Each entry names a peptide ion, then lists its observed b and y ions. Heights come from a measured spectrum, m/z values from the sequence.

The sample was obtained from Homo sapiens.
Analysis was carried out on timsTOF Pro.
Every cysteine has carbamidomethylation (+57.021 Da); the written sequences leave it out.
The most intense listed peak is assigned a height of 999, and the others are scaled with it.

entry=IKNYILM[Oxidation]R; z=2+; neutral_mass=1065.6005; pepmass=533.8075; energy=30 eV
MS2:
242.186; 460 = b2
322.154; 349 = y2
356.229; 264 = b3
435.238; 344 = y3
519.293; 201 = b4
548.323; 772 = y4
711.386; 396 = y5
825.429; 999 = y6
953.524; 285 = y7
//

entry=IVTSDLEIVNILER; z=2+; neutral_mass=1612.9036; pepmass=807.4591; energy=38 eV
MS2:
213.160; 116 = b2
304.162; 355 = y2
314.207; 553 = b3
401.239; 520 = b4
417.246; 867 = y3
516.266; 182 = b5
530.330; 512 = y4
629.350; 958 = b6
644.373; 190 = y5
743.441; 999 = y6
758.393; 503 = b7
856.525; 528 = y7
871.477; 454 = b8
985.568; 925 = y8
1098.652; 198 = y9
1213.679; 462 = y10
1401.758; 380 = y12
1500.827; 289 = y13
//

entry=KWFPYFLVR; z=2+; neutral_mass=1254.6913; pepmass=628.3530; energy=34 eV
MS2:
315.182; 514 = b2
462.250; 659 = b3
534.340; 262 = y4
559.303; 378 = b4
697.403; 204 = y5
794.456; 562 = y6
869.434; 747 = b6
941.524; 999 = y7
982.519; 572 = b7
1127.604; 446 = y8
//

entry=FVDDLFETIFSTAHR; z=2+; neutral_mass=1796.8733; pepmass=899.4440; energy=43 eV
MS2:
247.144; 285 = b2
312.178; 565 = y2
362.171; 261 = b3
383.215; 238 = y3
477.198; 560 = b4
484.263; 999 = y4
571.295; 420 = y5
590.282; 705 = b5
718.363; 639 = y6
737.350; 331 = b6
831.447; 411 = y7
866.393; 355 = b7
932.495; 616 = y8
967.441; 275 = b8
1061.537; 430 = y9
1080.525; 233 = b9
1208.606; 290 = y10
1321.690; 61 = y11
1551.744; 98 = y13
//

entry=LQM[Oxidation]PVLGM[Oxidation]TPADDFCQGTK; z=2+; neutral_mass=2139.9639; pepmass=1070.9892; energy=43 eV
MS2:
242.150; 937 = b2
389.185; 649 = b3
433.241; 524 = y4
585.307; 949 = b5
698.391; 912 = b6
740.340; 537 = y6
755.412; 999 = b7
855.367; 287 = y7
902.447; 812 = b8
970.393; 150 = y8
1003.495; 662 = b9
1138.483; 125 = y10
1239.531; 887 = y11
1286.612; 125 = b12
1386.566; 250 = y12
1443.588; 637 = y13
//

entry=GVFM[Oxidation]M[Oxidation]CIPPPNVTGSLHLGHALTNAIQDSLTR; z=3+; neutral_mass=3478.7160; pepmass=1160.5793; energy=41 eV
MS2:
451.201; 94 = b4
476.283; 410 = y4
598.236; 802 = b5
748.894; 461 = y14²⁺
758.267; 555 = b6
805.436; 452 = y15²⁺
871.351; 598 = b7
1002.535; 589 = y19²⁺
1053.059; 452 = y20²⁺
1118.580; 111 = y10
1159.614; 444 = y22²⁺
1162.509; 563 = b10
1181.579; 401 = b22²⁺
1208.141; 418 = y23²⁺
1256.667; 546 = y24²⁺
1305.193; 999 = y25²⁺
1361.735; 367 = y26²⁺
1476.668; 632 = b13
1515.268; 120 = y28²⁺
//

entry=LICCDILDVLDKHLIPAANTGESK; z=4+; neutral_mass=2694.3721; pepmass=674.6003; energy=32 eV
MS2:
227.175; 133 = b2
234.145; 69 = y2
363.187; 61 = y3
387.206; 186 = b3
389.190; 28 = y8²⁺
420.209; 247 = y4
437.717; 599 = y9²⁺
494.259; 48 = y10²⁺
521.257; 310 = y5
547.237; 77 = b4
619.330; 188 = y12²⁺
635.299; 240 = y6
662.264; 438 = b5
683.378; 82 = y13²⁺
706.337; 496 = y7
740.891; 195 = y14²⁺
775.348; 154 = b6
777.374; 361 = y8
797.433; 71 = y15²⁺
798.400; 254 = b13²⁺
846.968; 151 = y16²⁺
854.942; 106 = b14²⁺
874.427; 999 = y9
888.432; 25 = b7
904.481; 236 = y17²⁺
911.484; 76 = b15²⁺
961.023; 61 = y18²⁺
987.511; 99 = y10
995.529; 54 = b17²⁺
1003.459; 50 = b8
1017.565; 12 = y19²⁺
1075.079; 25 = y20²⁺
1088.069; 76 = b19²⁺
1100.595; 30 = y11
1102.527; 23 = b9
1155.094; 61 = y21²⁺
1237.654; 51 = y12
1330.638; 47 = b11
1365.749; 13 = y13
1458.733; 27 = b12
1595.792; 27 = b13
//

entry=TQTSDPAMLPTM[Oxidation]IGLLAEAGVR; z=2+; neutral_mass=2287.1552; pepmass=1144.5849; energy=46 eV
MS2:
230.114; 595 = b2
331.161; 776 = b3
402.246; 563 = y4
418.193; 670 = b4
531.289; 999 = y5
533.220; 957 = b5
602.326; 872 = y6
630.273; 106 = b6
701.310; 510 = b7
715.410; 234 = y7
828.494; 478 = y8
832.351; 266 = b8
885.515; 478 = y9
945.435; 829 = b9
998.599; 330 = y10
1143.535; 744 = b11
1145.635; 882 = y11
1343.735; 617 = y13
1456.819; 500 = y14
1587.860; 234 = y15
//

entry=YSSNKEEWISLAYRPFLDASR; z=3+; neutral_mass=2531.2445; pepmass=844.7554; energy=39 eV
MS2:
333.188; 999 = y3
355.161; 413 = b6²⁺
403.214; 327 = y7²⁺
452.178; 259 = b4
481.264; 641 = y8²⁺
562.796; 173 = y9²⁺
580.273; 475 = b5
598.315; 672 = y10²⁺
654.857; 401 = y11²⁺
698.373; 339 = y12²⁺
704.841; 500 = b12²⁺
708.367; 450 = y6
709.315; 413 = b6
754.915; 364 = y13²⁺
805.420; 462 = y7
838.358; 598 = b7
847.954; 647 = y14²⁺
864.423; 197 = b14²⁺
912.476; 617 = y15²⁺
912.949; 395 = b15²⁺
976.997; 635 = y16²⁺
1024.437; 296 = b8
1041.044; 358 = y17²⁺
1098.066; 475 = y18²⁺
1100.539; 284 = b18²⁺
1124.585; 284 = y9
1136.058; 314 = b19²⁺
1137.521; 481 = b9
1141.582; 530 = y19²⁺
1179.574; 253 = b20²⁺
1185.098; 302 = y20²⁺
1224.553; 222 = b10
1337.637; 210 = b11
//

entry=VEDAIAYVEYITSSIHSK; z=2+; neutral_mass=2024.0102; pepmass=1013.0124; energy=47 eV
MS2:
229.118; 376 = b2
234.145; 550 = y2
344.145; 847 = b3
371.204; 579 = y3
415.182; 934 = b4
484.288; 391 = y4
528.266; 999 = b5
571.320; 116 = y5
599.304; 782 = b6
658.352; 847 = y6
759.400; 413 = y7
762.367; 492 = b7
861.435; 290 = b8
872.484; 159 = y8
990.478; 268 = b9
1035.547; 333 = y9
1153.541; 203 = b10
1164.589; 326 = y10
1263.658; 246 = y11
1426.721; 145 = y12
1497.758; 87 = y13
//

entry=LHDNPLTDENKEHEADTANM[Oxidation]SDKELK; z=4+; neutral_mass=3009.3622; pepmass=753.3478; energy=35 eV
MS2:
251.150; 999 = b2
260.197; 811 = y2
366.177; 681 = b3
389.239; 964 = y3
480.220; 353 = b4
517.334; 306 = y4
576.782; 635 = y10²⁺
577.273; 599 = b5
632.361; 576 = y5
690.357; 552 = b6
719.393; 752 = y6
772.360; 529 = b13²⁺
791.405; 400 = b7
802.865; 670 = y14²⁺
866.429; 118 = y7
867.386; 787 = y15²⁺
872.400; 517 = b15²⁺
906.432; 646 = b8
929.914; 447 = b16²⁺
980.472; 564 = y8
1015.956; 635 = b18²⁺
1072.978; 458 = b19²⁺
1110.490; 329 = y19²⁺
//

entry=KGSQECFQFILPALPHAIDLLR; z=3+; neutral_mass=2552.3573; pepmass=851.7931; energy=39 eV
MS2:
401.287; 380 = y3
467.777; 553 = y8²⁺
483.211; 636 = b8²⁺
524.319; 83 = y9²⁺
530.257; 503 = b5
556.745; 999 = b9²⁺
608.364; 883 = y11²⁺
613.287; 173 = b10²⁺
629.398; 239 = y5
690.288; 413 = b6
700.435; 256 = y6
718.356; 570 = b12²⁺
721.448; 619 = y13²⁺
837.356; 578 = b7
837.494; 83 = y7
927.472; 363 = b16²⁺
934.547; 248 = y8
965.415; 355 = b8
1112.483; 107 = b9
1118.668; 239 = y10
1215.721; 256 = y11
1225.567; 520 = b10
1328.805; 421 = y12
1338.651; 83 = b11
//

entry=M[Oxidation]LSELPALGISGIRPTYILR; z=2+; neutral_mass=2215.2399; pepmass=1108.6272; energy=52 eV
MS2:
401.287; 874 = y3
590.285; 945 = b5
665.398; 999 = y5
762.451; 803 = y6
918.552; 945 = y7
928.481; 803 = b9
1175.690; 785 = y10
//